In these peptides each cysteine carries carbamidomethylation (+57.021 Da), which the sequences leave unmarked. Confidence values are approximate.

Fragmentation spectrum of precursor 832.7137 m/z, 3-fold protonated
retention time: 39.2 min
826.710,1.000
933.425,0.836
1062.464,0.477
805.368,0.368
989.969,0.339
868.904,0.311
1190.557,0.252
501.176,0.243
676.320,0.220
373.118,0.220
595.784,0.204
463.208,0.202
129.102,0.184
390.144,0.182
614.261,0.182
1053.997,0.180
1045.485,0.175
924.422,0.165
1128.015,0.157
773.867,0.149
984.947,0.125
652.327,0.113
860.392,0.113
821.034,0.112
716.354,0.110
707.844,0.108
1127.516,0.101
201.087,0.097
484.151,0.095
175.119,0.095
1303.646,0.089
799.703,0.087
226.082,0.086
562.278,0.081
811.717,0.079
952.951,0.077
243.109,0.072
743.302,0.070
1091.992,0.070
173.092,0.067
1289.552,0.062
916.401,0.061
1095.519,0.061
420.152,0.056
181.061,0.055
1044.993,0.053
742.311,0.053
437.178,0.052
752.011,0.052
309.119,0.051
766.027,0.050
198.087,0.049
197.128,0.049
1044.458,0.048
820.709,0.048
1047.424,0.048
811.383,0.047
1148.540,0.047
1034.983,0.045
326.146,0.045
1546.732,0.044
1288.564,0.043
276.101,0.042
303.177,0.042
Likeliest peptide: QNM(+15.99)QLEW(+3.99)DQLKEQENVCQR 0.90
Modifications: oxidation on M3 and oxidation to kynurenine on W7
Formula: C101H162N32O38S2
Calculated monoisotopic mass: 2495.1169 Da
Error: +0.9 ppm
Backbone bonds with an ion: 16 of 18
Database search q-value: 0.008
Source protein: Chromosome condensation protein dpy-27 (dpy-27, P48996)
Position in protein: 449-467
Taxon: Caenorhabditis elegans
Precursor neutral mass: 2495.119 Da
Order not fixed by the main ion series: Q1-N2, L5-E6
Labelled peaks:
826.710,1.000 "parent-H2O³⁺"
933.425,0.836 "y_7"
1062.464,0.477 "y_8"
805.368,0.368 "y_6"
989.969,0.339 "y_15²⁺"
868.904,0.311 "y_13²⁺"
1190.557,0.252 "y_9"
501.176,0.243 "b_4-NH3"
676.320,0.220 "y_5"
373.118,0.220 "b_3-NH3"
595.784,0.204 "y_9²⁺"
463.208,0.202 "y_3"
129.102,0.184 "none"
390.144,0.182 "b_3"
614.261,0.182 "b_5-NH3"
1053.997,0.180 "y_16²⁺"
1045.485,0.175 "y_16-NH3²⁺"
924.422,0.165 "y_14-H2O²⁺"
1128.015,0.157 "y_17²⁺ 13C"
773.867,0.149 "y_12²⁺"
984.947,0.125 "none"
652.327,0.113 "y_10²⁺"
860.392,0.113 "y_13-NH3²⁺"
821.034,0.112 "none"
716.354,0.110 "y_11²⁺"
707.844,0.108 "y_11-NH3²⁺"
1127.516,0.101 "y_17²⁺"
201.087,0.097 "none"
484.151,0.095 "none"
175.119,0.095 "y_1"
1303.646,0.089 "y_10"
799.703,0.087 "none"
226.082,0.086 "b_2-NH3"
562.278,0.081 "y_4"
811.717,0.079 "parent-CH4SO³⁺ 13C"
952.951,0.077 "none"
243.109,0.072 "b_2"
743.302,0.070 "b_6-NH3"
1091.992,0.070 "none"
173.092,0.067 "none"
1289.552,0.062 "b_10-NH3"
916.401,0.061 "y_7-NH3"
1095.519,0.061 "y_17-CH4SO²⁺"
420.152,0.056 "none"
181.061,0.055 "none"
1044.993,0.053 "y_16-H2O²⁺"
742.311,0.053 "none"
437.178,0.052 "none"
752.011,0.052 "y_17³⁺"
309.119,0.051 "none"
766.027,0.050 "none"
198.087,0.049 "none"
197.128,0.049 "none"
1044.458,0.048 "y_8-H2O"
820.709,0.048 "none"
1047.424,0.048 "b_8-H2O"
811.383,0.047 "parent-CH4SO³⁺"
1148.540,0.047 "none"
1034.983,0.045 "none"
326.146,0.045 "b_3-CH4SO"
1546.732,0.044 "y_12"
1288.564,0.043 "b_10-H2O"
276.101,0.042 "internal M(+15.99)Q"
303.177,0.042 "y_2"

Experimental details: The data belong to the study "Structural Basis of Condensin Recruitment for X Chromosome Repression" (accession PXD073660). This sample is of Caenorhabditis elegans origin. Sample conditions: treatment: BS3 cross-linking; dose: 0.5 mM BS3; extract: in-gel trypsin digest of cross-linked bands. Digested with trypsin. What were the spectra measured on? Orbitrap Ascend.